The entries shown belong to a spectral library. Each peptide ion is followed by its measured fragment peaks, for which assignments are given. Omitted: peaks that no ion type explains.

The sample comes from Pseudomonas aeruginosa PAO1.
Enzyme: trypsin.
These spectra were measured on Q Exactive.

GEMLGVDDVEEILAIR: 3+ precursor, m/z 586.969
157.097 | 5.6% (int(GV))
157.133 | 14.4% (int(LA-CO))
158.092 | 2.7% (y1-NH3)
159.076 | 21.4% (a2)
175.118 | 39.5% (y1)
185.128 | 6.0% (int(LA))
187.071 | 39.2% (b2)
187.107 | 4.6% (int(VD-CO))
199.179 | 3.4% (int(IL-CO))
201.123 | 12.7% (int(VE-CO))
215.103 | 3.8% (int(VD))
217.137 | 14.6% (int(ML-CO))
227.176 | 3.5% (int(IL))
229.117 | 2.5% (int(VE))
231.060 | 10.3% (int(DD))
236.666 | 3.4% (y4²⁺)
241.080 | 2.5% (int(EE-H2O))
245.130 | 4.8% (int(ML))
259.091 | 5.6% (int(EE))
271.175 | 3.6% (y2-NH3)
272.126 | 3.7% (int(GVD))
288.202 | 24.3% (y2)
318.111 | 37.3% (b3)
330.128 | 11.3% (int(VDD))
342.214 | 4.1% (y3-NH3)
358.159 | 3.0% (int(VEE))
359.239 | 76.0% (y3)
387.149 | 13.7% (int(GVDD))
472.323 | 100.0% (y4)
569.276 | 4.5% (b6-H2O)
696.436 | 4.4% (y6-H2O)
714.449 | 70.4% (y6)
817.335 | 4.7% (b8)
825.481 | 10.5% (y7-H2O)
843.491 | 54.2% (y7)
942.558 | 4.5% (y8)
1172.621 | 21.3% (y10)
1328.700 | 5.1% (y12)
P(correct): 99%

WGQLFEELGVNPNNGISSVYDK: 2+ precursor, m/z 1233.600
159.091 | 11.6% (imm. W)
244.106 | 8.2% (b2)
261.159 | 5.0% (int(LF))
262.139 | 11.5% (y2)
355.142 | 7.6% (b3-NH3)
372.165 | 46.3% (b3)
406.158 | 6.8% (int(FEE))
425.203 | 33.9% (y3)
485.250 | 8.9% (b4)
496.253 | 6.3% (int(PNNGI))
524.274 | 5.8% (y4)
611.302 | 8.0% (y5)
698.336 | 50.5% (y6)
868.442 | 7.3% (y8)
869.446 | 7.7% (y8 13C)
982.486 | 8.9% (y9)
1096.526 | 8.2% (y10)
1176.539 | 8.1% (y11-NH3)
1193.583 | 100.0% (y11)
1273.633 | 9.7% (b11)
1307.615 | 70.9% (y12)
1406.691 | 8.0% (y13)
1463.706 | 40.3% (y14)
1464.716 | 42.9% (y14 13C)
1576.805 | 19.5% (y15)
1705.822 | 8.5% (y16)
1834.874 | 9.3% (y17)
1981.958 | 9.0% (y18)
P(correct): 99%